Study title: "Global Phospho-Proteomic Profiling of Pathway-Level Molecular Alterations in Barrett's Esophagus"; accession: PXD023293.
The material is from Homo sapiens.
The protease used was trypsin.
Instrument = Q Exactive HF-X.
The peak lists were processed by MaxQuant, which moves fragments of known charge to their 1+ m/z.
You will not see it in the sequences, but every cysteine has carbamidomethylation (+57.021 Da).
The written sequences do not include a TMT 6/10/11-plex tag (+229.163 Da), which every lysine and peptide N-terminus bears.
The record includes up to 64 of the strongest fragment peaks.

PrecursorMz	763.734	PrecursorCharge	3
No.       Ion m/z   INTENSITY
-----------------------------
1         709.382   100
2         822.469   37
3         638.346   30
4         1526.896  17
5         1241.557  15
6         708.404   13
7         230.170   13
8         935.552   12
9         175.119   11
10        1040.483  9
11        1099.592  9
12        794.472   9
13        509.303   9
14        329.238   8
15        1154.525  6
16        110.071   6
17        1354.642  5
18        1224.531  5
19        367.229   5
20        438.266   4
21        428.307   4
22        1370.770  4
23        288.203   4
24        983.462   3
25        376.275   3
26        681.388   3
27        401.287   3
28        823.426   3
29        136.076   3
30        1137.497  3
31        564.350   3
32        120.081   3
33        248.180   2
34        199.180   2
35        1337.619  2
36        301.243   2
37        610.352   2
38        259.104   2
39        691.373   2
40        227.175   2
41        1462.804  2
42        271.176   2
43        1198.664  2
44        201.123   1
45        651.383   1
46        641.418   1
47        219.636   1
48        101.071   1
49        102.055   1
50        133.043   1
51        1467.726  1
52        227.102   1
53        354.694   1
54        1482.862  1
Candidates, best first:
1) HAAEALLLSNGCDGSYLLR, 99%
Modifications: only the fixed ones
Molecular formula: C96[13C]4H162N27[15N]O31S
Theoretical neutral mass: 2288.1786 Da
Share of listed intensity explained: 85%
Cleavages seen: 18 of 18
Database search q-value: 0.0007
From protein: Dual adapter for phosphotyrosine and 3-phosphotyrosine and 3-phosphoinositide (DAPP1, Q9UN19)
Species: Homo sapiens
Neutral mass: 2288.180 Da
Residues whose order the peaks leave open: none
Assigned peaks: {"immonium E": 102.055, "immonium H": 110.071, "immonium C(cam)": 133.043, "immonium Y": 136.076, "y(1)": 175.119, "internal LL-CO": 199.180, "internal LS": 201.123, "b(2)^2": 219.636, "internal LL": 227.175, "cleaved tag": 230.170, "internal SNG": 259.104, "y(2)-NH3": 271.176, "y(2)": 288.203, "b(1)": 367.229, "y(3)": 401.287, "b(2)": 438.266, "b(3)": 509.303, "y(4)": 564.350, "a(4)": 610.352, "b(4)": 638.346, "y(5)": 651.383, "a(5)": 681.388, "b(5)-H2O": 691.373, "y(6)": 708.404, "b(5)": 709.382, "a(6)": 794.472, "b(6)": 822.469, "y(7)": 823.426, "b(7)": 935.552, "y(8)": 983.462, "y(9)": 1040.483, "y(10)-NH3": 1137.497, "y(10)": 1154.525, "y(11)-NH3": 1224.531, "y(11)": 1241.557, "y(12)-NH3": 1337.619, "y(12)": 1354.642, "y(13)": 1467.726}